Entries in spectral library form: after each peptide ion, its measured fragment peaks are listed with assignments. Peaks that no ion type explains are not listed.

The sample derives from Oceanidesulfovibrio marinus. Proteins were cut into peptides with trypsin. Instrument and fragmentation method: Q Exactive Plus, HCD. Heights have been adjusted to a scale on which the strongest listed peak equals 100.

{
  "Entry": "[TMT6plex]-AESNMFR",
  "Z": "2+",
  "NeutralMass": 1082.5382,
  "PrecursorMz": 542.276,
  "data": [[104.05, 24, "immonium M"], [112.09, 10, "immonium R-NH3"], [120.08, 55, "immonium F"], [157.11, 3, "y1-H2O"], [158.09, 26, "y1-NH3"], [175.12, 100, "y1"], [230.17, 41, "intact tag"], [273.21, 9, "a1"], [301.21, 13, "b1"], [305.16, 25, "y2-NH3"], [322.19, 6, "y2"], [402.25, 4, "a2"], [430.25, 18, "b2"], [436.20, 4, "y3-NH3"], [453.23, 3, "y3"], [517.28, 7, "b3"], [533.27, 12, "prec-H2O++"], [550.24, 4, "y4-NH3"], [603.33, 4, "a4"], [613.31, 3, "b4-H2O"], [631.32, 53, "b4"], [654.30, 20, "y5"], [734.37, 13, "a5"], [762.36, 50, "b5"], [783.35, 10, "y6"], [881.44, 7, "a6"], [909.43, 14, "b6"]]
}
Match probability: 0.99

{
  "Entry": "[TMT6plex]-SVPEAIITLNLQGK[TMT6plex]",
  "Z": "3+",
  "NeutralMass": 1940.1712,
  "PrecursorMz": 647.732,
  "data": [[230.17, 58, "intact tag"], [329.18, 12, "int. TLN"], [376.28, 80, "y1"], [416.27, 19, "b2"], [433.30, 100, "y2"], [442.27, 8, "int. ITLN"], [544.33, 10, "y3-NH3"], [561.36, 67, "y3"], [642.36, 13, "b4"], [674.44, 24, "y4"], [713.40, 76, "b5"], [771.46, 11, "y5-NH3"], [788.48, 35, "y5"], [826.49, 69, "b6"], [901.57, 8, "y6"], [939.57, 18, "b7"], [1002.62, 8, "y7"], [1022.61, 12, "b8-H2O"]]
}
Match probability: 0.99

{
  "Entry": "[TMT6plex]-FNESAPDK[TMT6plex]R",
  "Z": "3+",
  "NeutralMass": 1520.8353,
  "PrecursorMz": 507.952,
  "data": [[112.09, 2, "immonium R-NH3"], [120.08, 1, "immonium F"], [158.09, 4, "y1-NH3"], [175.12, 23, "y1"], [230.17, 17, "intact tag"], [266.69, 100, "y2++"], [364.22, 6, "y4-NH3++"], [372.73, 3, "y4++"], [377.24, 3, "b1"], [451.77, 12, "y6++"], [491.28, 3, "b2"], [501.95, 2, "prec-H2O+++"], [502.28, 2, "prec-NH3+++"], [515.35, 1, "y2-NH3"], [532.38, 3, "y2"], [573.31, 3, "y8++"], [592.33, 2, "a3"], [620.32, 9, "b3"], [674.36, 3, "b8++"], [689.35, 2, "b4-H2O"], [707.35, 5, "b4"], [727.43, 3, "y4-NH3"], [750.40, 2, "a5"], [778.39, 6, "b5"], [990.47, 17, "b7"]]
}
Match probability: 0.99